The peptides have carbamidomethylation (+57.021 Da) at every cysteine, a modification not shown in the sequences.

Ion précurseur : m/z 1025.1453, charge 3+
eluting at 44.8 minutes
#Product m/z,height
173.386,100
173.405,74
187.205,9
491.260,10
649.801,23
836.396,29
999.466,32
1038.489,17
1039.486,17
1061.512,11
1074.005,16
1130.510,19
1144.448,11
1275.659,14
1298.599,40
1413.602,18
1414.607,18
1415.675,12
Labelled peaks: {"836.40": "y(8)", "999.47": "y(9) +Y", "1130.51": "y(10) +M", "1298.60": "y(12) +PA", "649.80": "y(12) 2+", "1413.60": "y(13) +D", "1061.51": "b(10)", "1275.66": "b(12) +LT", "1414.61": "y(13) isotope"}
Peptide call: DLISSVDALM[+15.9949]LTGGGDVDPAMYGETVSSEK - 60%
Neutral mass: 3072.414 Da

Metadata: The biological source of the sample is Ferrimicrobium acidiphilum DSM 19497. Experimental condition: run type: fraction series; strain: DSM 19497; material: cells; fraction: basic reverse phase fraction 09. The protease used was trypsin. Tandem mass spectra were obtained on Orbitrap Fusion by means of HCD fragmentation.